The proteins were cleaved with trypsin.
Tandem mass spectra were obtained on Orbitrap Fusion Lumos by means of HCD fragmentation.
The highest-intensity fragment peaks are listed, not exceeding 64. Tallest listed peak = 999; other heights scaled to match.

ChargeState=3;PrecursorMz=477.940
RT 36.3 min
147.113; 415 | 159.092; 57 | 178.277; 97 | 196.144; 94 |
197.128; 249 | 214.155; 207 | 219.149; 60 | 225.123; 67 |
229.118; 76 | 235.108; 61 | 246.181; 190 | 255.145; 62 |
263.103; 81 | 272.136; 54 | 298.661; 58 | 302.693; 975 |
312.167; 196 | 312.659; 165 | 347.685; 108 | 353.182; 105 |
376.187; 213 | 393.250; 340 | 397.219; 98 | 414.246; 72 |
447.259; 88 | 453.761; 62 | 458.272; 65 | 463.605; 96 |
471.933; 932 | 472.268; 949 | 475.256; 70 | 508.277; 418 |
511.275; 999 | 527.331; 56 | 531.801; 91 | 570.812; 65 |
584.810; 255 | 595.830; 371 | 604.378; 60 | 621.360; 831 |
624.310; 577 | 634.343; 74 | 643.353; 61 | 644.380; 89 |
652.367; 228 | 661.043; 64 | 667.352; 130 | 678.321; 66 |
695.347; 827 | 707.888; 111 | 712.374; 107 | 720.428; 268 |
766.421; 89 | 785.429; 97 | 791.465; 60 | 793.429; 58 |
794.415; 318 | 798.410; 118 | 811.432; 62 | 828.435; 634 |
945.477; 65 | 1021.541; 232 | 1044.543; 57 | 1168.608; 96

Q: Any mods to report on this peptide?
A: The answer is no.

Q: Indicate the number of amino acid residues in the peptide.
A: A total of 12 residues.

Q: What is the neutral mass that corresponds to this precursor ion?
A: 1430.798 Da, which is the difference m/z − 1.00728 multiplied by 3.

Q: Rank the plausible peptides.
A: QIQRDAVLDFVK
Match confidence: 0.90
Runners-up: n/a

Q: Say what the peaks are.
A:
147.113 y1
246.181 y2
393.250 y3
197.128 y3++
508.277 y4
621.360 y5
720.428 y6
791.465 y7
531.801 y9++
595.830 y10++
652.367 y11++
712.374 b6
643.353 b11++
225.123 b2-NH3
353.182 b3-NH3
255.145 b4-NH3++
624.310 b5-NH3
312.167 b5-H2O++
312.659 b5-NH3++
695.347 b6-NH3
347.685 b6-H2O++
793.429 b7-H2O
794.415 b7-NH3
397.219 b7-H2O++
453.761 b8-H2O++
1021.541 b9-H2O
511.275 b9-H2O++
1168.608 b10-H2O
584.810 b10-H2O++
634.343 b11-H2O++
214.155 a2
471.933 precursor-H2O+++
229.118 int LD
235.108 int DF-CO
263.103 int DF
272.136 int RD
376.187 int LDF
475.256 int VLDF
472.268 precursor-H2O+++ iso1

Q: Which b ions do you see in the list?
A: b6 and b11.